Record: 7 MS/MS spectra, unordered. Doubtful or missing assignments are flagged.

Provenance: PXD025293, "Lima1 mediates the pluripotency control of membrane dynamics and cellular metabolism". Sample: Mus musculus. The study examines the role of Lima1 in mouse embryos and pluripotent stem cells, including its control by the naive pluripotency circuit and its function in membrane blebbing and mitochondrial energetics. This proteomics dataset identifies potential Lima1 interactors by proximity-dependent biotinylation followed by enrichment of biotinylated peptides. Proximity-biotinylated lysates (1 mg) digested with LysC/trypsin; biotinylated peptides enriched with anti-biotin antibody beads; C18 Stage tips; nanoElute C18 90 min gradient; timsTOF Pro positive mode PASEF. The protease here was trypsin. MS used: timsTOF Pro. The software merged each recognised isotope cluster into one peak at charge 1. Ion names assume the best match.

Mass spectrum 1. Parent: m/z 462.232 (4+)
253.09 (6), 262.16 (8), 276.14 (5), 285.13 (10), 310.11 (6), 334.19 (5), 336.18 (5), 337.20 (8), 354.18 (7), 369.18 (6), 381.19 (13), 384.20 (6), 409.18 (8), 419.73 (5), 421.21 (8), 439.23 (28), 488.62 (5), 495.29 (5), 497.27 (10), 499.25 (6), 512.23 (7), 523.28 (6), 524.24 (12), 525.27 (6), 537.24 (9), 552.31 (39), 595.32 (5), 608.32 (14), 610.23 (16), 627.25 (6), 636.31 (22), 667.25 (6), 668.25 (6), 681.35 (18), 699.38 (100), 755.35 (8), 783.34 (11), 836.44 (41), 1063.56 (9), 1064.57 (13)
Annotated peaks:
HD internal 253.09
HF internal 285.13
HDG internal 310.11
VHF internal 384.20
HDGV internal 409.18
y3-H2O 421.21
y3 439.23
b4 512.23
y9-H2O^2 523.28
FIYT internal 525.27
y4 552.31
b5 627.25
y5 699.38
a7 755.35
b7 783.34
y6 836.44
y9 1063.56
Peptide: C[Carbamidomethyl]TIHDGVAGVHFIYTR
ID confidence: 99%
Close rivals: none in contention
Monoisotopic mass: 1844.8992 Da
Intensity explained: 59%
Protein match: Heterogeneous nuclear ribonucleoprotein F (Hnrnpf, Q9Z2X1)

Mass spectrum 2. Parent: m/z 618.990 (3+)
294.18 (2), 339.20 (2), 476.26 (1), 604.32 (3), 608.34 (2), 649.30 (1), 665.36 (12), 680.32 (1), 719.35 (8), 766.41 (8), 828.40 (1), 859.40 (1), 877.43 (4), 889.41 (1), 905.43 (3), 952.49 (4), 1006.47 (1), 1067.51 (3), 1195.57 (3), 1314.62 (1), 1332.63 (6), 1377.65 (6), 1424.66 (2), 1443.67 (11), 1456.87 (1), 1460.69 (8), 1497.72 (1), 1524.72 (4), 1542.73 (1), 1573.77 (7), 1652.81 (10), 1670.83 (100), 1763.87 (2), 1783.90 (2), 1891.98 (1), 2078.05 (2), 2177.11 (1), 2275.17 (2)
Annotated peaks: none made
Peptide: not identified

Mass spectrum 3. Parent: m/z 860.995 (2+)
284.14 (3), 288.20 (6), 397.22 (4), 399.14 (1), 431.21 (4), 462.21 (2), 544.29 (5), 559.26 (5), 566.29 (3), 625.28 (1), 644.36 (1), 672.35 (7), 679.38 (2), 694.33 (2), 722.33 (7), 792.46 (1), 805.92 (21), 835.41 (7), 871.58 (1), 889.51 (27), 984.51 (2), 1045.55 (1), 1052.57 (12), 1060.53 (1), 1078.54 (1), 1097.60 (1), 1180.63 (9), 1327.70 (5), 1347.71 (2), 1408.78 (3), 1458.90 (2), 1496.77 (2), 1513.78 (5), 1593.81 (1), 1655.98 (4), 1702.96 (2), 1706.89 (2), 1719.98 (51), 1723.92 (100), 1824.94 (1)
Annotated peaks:
b3 399.14
b9-H2O 1060.53
b9 1078.54
b12 1347.71
y13 1458.90
precursor 1719.98
Peptide: M[Oxidation]NHPDLLIQVLGILK as its M+1 isotope
ID confidence: 50%
Close rivals: none in contention

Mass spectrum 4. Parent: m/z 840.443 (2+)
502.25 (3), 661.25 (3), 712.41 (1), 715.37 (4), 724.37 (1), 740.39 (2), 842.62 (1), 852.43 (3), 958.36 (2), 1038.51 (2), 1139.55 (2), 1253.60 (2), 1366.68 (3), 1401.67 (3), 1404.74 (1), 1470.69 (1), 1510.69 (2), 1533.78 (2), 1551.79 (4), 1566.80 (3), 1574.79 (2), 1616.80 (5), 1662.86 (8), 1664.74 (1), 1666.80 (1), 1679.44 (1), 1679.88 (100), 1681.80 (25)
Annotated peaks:
y4 502.25
y6 715.37
y12^2 740.39
y7 852.43
y8 1038.51
y9 1139.55
y10 1253.60
y11 1366.68
b12 1404.74
b13 1533.78
y13 1566.80
precursor 1679.88
Peptide: LSILNTWHGRPEEK
ID confidence: 90%
Close rivals: none in contention
Monoisotopic mass: 1678.8791 Da
Intensity explained: 67%
Protein match: Dual E2 ubiquitin-conjugating enzyme/E3 ubiquitin-protein ligase BIRC6 (Birc6, O88738)

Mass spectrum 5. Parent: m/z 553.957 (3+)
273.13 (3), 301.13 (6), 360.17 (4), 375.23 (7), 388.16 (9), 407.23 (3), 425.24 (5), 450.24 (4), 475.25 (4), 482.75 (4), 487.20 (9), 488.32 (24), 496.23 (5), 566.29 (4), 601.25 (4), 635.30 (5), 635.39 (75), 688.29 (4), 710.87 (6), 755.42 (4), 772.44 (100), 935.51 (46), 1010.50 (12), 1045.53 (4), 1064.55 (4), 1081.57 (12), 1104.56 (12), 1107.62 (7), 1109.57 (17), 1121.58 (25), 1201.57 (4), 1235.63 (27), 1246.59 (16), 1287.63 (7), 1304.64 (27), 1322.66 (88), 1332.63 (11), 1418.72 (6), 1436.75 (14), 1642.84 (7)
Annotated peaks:
NW-CO internal 273.13
NW internal 301.13
y3 375.23
b4-H2O 407.23
b4 425.24
WYH internal 487.20
y4 488.32
NWYH internal 601.25
y5 635.39
y6-NH3 755.42
y6 772.44
y7 935.51
y8-NH3 1104.56
y8 1121.58
y9 1235.63
y10-NH3 1287.63
Peptide: ELLS[Dehydrated]NWYHFLVTR
ID confidence: 65%
Close rivals: E[Dehydrated]LLSNWYHFLVTR [25%]
Protein match: Nuclear pore complex protein Nup85 (Nup85, Q8R480)

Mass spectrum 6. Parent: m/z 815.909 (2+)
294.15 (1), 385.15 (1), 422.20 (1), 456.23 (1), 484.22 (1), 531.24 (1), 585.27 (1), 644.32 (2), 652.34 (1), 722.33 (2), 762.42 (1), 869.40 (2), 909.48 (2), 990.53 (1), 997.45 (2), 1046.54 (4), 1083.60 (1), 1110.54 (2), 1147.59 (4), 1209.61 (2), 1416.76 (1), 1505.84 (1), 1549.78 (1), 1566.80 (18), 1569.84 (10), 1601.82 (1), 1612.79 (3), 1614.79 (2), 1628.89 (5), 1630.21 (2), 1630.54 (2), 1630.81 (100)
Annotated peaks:
y2 294.15
b4 385.15
y3 422.20
a5 456.23
b5 484.22
b6 585.27
y11^2 652.34
b7 722.33
y6 762.42
b8 869.40
y7 909.48
b9 997.45
y8 1046.54
y9-CH4SO 1083.60
b10 1110.54
y9 1147.59
b11 1209.61
y12 1416.76
precursor 1630.81
Peptide: C[Pyro-carbamidomethyl]AIGVTHFQLVQM[Oxidation]K
ID confidence: 75%
Close rivals: none in contention

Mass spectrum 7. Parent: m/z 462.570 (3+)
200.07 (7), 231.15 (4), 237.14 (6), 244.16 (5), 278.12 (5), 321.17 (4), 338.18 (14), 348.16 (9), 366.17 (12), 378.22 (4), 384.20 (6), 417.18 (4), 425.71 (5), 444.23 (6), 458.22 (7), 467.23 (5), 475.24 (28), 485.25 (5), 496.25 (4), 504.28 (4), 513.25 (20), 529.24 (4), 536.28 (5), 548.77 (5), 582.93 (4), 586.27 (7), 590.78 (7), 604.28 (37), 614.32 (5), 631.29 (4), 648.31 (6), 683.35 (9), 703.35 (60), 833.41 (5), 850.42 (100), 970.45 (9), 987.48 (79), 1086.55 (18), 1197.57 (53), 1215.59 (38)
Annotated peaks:
VH internal 237.14
y2 338.18
EVH-H2O internal 348.16
EVH internal 366.17
VHF internal 384.20
y6^2 425.71
y3-NH3 458.22
y3 475.24
EVHF internal 513.25
VEHY internal 529.24
b5 536.28
y4-H2O 586.27
y4 604.28
b6 683.35
y5 703.35
y6 850.42
y7-NH3 970.45
y7 987.48
y8 1086.55
y9-H2O 1197.57
y9 1215.59
Peptide: GLEVHFVEHYR
ID confidence: 99%
Close rivals: none in contention
Monoisotopic mass: 1384.6888 Da
Intensity explained: 85%
Protein match: Lon protease homolog, mitochondrial (Lonp1, Q8CGK3)